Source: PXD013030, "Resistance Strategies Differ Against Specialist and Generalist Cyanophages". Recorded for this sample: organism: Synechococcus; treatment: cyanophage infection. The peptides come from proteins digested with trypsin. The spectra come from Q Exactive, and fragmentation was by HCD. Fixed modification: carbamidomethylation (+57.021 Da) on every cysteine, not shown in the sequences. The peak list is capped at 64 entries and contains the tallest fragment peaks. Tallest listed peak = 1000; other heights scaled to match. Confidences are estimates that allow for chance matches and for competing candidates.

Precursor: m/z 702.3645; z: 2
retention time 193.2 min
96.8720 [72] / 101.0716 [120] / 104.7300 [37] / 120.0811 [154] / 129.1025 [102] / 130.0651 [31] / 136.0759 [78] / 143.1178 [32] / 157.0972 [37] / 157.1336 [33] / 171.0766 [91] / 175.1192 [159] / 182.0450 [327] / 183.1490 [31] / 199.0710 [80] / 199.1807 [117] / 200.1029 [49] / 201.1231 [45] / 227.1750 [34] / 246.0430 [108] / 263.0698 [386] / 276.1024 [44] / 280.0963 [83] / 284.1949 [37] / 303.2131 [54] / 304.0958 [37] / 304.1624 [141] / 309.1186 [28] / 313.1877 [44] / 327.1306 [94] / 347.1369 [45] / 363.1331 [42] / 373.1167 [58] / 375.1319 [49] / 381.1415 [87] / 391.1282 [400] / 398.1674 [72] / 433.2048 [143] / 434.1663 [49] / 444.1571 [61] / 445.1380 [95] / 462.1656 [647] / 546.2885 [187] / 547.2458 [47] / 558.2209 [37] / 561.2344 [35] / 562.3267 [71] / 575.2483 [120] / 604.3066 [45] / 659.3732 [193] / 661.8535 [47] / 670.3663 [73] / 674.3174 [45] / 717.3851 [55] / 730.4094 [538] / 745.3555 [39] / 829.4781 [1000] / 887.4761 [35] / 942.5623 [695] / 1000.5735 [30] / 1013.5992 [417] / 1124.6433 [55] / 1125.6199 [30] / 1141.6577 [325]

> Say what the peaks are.
175.1192	y1
304.1624	y2
433.2048	y3
546.2885	y4
659.3732	y5
730.4094	y6
829.4781	y7
942.5623	y8
1013.5992	y9
1141.6577	y10
263.0698	b2
391.1282	b3
462.1656	b4
575.2483	b5
674.3174	b6
745.3555	b7
562.3267	y10-18^2
199.0710	b2-64
327.1306	b3-64
373.1167	b3-18
398.1674	b4-64
444.1571	b4-18
445.1380	b4-17
558.2209	b5-17
363.1331	a3
670.3663	prec-64^2
199.1807	int. LL-28
200.1029	int. QA
227.1750	int. LL
276.1024	int. M[Oxidation]Q
284.1949	int. AIV
313.1877	int. QAI
347.1369	int. M[Oxidation]QA
101.0716	Imm-Q

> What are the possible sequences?
DM[Oxidation]QAIVALLEER (confidence 99%)